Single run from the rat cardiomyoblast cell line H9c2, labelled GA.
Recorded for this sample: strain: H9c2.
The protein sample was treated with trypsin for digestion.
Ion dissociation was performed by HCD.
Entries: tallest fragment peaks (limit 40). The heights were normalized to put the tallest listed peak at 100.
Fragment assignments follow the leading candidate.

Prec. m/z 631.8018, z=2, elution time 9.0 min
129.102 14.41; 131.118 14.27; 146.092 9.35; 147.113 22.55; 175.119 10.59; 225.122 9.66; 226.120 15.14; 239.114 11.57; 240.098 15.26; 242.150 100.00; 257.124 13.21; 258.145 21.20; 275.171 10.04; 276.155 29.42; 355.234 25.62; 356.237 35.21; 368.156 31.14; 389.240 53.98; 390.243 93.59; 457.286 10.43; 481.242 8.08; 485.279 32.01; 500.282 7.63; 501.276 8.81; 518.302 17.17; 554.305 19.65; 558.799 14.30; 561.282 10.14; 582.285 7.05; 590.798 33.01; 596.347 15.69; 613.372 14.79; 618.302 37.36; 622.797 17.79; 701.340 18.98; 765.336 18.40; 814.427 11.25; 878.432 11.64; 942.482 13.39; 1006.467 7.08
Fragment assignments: 175.119 -> y1+, 561.282 -> y5+, 618.302 -> y6+, 765.336 -> y7+, 878.432 -> y8+, 257.124 -> b2+, 554.305 -> y6-CH4SO+, 701.340 -> y7-CH4SO+, 814.427 -> y8-CH4SO+, 942.482 -> y9-CH4SO+, 239.114 -> b2-H2O+, 240.098 -> b2-NH3+, 368.156 -> b3-NH3+, 481.242 -> b4-NH3+, 622.797 -> precursor-H2O++, 226.120 -> internal-GPA
Best match: QQQLM[Oxidation]GPAM[Oxidation]AR (prob. 99%)
Molecular formula: C50H87N17O17S2; Calculated monoisotopic mass: 1261.5907 Da; Mass error: -1.3 ppm; Intensity explained: 30%; Cleavages seen: 6 of 10; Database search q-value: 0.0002; Order not fixed by the main ion series: P7-A10